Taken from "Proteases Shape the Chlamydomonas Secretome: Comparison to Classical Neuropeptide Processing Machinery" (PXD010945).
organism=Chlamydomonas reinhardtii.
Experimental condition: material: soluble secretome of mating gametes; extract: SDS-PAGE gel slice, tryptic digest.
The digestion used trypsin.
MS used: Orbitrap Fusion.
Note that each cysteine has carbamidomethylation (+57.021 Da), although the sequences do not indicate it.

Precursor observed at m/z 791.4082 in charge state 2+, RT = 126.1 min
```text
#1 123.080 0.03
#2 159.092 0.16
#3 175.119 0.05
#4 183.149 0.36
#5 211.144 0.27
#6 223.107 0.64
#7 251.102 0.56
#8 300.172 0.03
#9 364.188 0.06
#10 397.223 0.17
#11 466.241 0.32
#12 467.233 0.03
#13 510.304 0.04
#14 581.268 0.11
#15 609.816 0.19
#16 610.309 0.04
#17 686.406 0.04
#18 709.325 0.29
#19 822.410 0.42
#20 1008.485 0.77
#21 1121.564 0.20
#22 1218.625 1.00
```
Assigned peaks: 175.119: y_1 +R, 466.241: y_4 +AGY, 581.268: y_5 +D, 709.325: y_6 +Q, 822.410: y_7 +L, 1008.485: y_8 +W, 1121.564: y_9 +L, 1218.625: y_10 +P, 609.816: y_10^2, 251.102: b_2 +SY, 364.188: b_3 +L, 223.107: a_2, 183.149: int. LP-CO, 211.144: int. LP, 300.172: int. LW, 397.223: int. PLW, 510.304: int. LPLW, 159.092: imm W
Putative peptide: SYLPLWLQDAGYR (prob. 0.99)
Elemental formula: C75H108N18O20 | Matched intensity: 97% | Backbone bonds with an ion: 9 of 12 | From protein: Sulfatase N-terminal domain-containing protein (CHLRE_04g226550v5, A0A2K3DUP3) | Residues: 82-94 | Organism: Chlamydomonas reinhardtii | Neutral mass: 1580.802 Da | Order not shown by the fragments: S1-Y2, A10-Y12